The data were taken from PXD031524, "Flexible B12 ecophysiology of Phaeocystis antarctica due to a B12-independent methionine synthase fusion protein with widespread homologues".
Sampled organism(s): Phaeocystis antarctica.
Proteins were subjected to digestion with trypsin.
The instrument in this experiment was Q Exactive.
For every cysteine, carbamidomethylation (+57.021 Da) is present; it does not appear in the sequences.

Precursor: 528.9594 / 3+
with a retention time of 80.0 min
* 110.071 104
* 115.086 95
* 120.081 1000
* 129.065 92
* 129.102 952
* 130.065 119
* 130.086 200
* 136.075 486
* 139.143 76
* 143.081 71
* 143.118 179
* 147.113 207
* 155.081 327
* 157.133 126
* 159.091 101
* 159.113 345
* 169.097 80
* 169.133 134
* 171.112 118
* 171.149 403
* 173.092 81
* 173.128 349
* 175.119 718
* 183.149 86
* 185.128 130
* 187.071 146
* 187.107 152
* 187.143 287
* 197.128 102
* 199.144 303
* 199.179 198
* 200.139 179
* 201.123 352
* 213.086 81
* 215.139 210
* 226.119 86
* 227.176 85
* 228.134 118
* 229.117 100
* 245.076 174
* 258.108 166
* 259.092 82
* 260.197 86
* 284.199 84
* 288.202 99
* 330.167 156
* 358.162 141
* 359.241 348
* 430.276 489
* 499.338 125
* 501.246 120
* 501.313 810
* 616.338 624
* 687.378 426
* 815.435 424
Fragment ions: 171.149 is a2; 175.119 is y1; 199.144 is b2; 258.108 is int. AAD; 288.202 is y2; 330.167 is int. TLD; 358.162 is int. LDE; 359.241 is y3; 430.276 is y4; 501.313 is y5; 616.338 is y6; 687.378 is y7; 815.435 is y9
Putative peptide: VVTLDELGAADAAALR
Confidence in the match: high
Molecular formula: C68H117N19O24
Monoisotopic mass: 1583.8519 Da
Protein: Plastid lipid-associated protein/fibrillin conserved domain-containing protein (PANT1444_LOCUS8647, A0A7S0HLU9)
Location: 52-67
Measured neutral mass: 1583.856 Da